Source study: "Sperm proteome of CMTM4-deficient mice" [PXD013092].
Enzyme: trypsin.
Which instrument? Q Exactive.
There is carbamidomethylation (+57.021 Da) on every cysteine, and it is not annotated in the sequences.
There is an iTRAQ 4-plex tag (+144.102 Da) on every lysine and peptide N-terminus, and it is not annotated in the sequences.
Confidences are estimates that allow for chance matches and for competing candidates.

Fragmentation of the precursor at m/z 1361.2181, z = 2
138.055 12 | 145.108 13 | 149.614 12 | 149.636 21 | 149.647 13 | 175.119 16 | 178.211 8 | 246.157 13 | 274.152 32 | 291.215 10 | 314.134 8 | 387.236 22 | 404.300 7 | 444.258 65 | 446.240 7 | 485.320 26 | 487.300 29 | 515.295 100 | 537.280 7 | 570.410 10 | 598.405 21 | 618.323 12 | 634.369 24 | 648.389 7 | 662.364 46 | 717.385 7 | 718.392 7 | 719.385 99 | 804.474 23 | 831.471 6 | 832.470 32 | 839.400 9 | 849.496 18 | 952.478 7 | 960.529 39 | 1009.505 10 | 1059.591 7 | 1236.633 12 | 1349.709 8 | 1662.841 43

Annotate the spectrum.
- 175.119: y1 +R
- 246.157: y2 +A
- 537.280: y4 +QY
- 839.400: y7 +SNT
- 952.478: y8 +L
- 1009.505: y9 +G
- 1236.633: y12 +GGL
- 1349.709: y13 +L
- 1662.841: y16 +PSE
- 274.152: b1 +E
- 387.236: b2 +L
- 444.258: b3 +G
- 515.295: b4 +A
- 662.364: b5 +F
- 719.385: b6 +G
- 832.470: b7 +L
- 960.529: b8 +Q
- 1059.591: b9 +V
- 487.300: a4
- 634.369: a5
- 804.474: a7
- 314.134: int. PSE
- 446.240: int. FGLQ
- 145.108: whole tag

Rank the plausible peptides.
ELGAFGLQVPSELGGLGLSNTQYAR (99%)

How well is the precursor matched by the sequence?
From the calculated m/z, 1361.2200, an error of -1.4 ppm follows.

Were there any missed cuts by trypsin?
No missed sites.

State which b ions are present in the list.
b1, b2, b3, b4, b5, b6, b7, b8 and b9.